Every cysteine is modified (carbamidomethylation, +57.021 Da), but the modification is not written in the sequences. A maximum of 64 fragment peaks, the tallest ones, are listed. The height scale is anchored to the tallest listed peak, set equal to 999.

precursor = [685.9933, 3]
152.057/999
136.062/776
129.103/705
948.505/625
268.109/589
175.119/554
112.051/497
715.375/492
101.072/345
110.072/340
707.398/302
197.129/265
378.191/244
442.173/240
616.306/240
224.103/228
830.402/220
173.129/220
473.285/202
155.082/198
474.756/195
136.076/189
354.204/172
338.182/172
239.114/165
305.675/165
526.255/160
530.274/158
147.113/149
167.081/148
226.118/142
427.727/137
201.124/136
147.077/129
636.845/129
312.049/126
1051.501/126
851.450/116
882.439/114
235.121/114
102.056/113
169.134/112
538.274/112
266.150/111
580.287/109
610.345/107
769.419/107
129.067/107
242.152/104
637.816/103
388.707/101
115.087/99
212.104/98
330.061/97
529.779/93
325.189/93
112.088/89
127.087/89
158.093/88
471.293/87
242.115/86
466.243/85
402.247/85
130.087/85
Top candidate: KMLDES[+79.9663]PVQPGSPHAVQR [0.99]
Theoretical neutral mass: 2054.9609 Da
Residues the ladder does not order: K1-S6, P7-Q9, G11-S12, V16-Q17
Peaks accounted for: 175.119 [y1], 402.247 [y3], 473.285 [y4], 610.345 [y5], 305.675 [y5 2+], 707.398 [y6], 354.204 [y6 2+], 851.450 [y8], 948.505 [y9], 474.756 [y9 2+], 636.845 [y12 2+], 158.093 [y1-NH3], 466.243 [y9-NH3 2+], 529.779 [y10-H2O 2+], 530.274 [y10-NH3 2+], 882.439 [b8-H3PO4], 224.103 [int. PGS-H2O], 242.115 [int. PGS], 325.189 [int. PVQ], 101.072 [imm. Q], 102.056 [imm. E], 110.072 [imm. H], 112.088 [imm. R-NH3]

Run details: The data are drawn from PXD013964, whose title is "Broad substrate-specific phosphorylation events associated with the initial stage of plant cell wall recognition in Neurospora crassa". Origin (species): Neurospora crassa. Conditions of this sample: strain: FGSC 2489; genotype: wild type; medium: Vogel's salts, pre-grown on 2% sucrose; treatment: D-xylose; dose: 2 mM; time: 2 minute; extract: IMAC phosphopeptide enrichment. These spectra were measured on Q Exactive.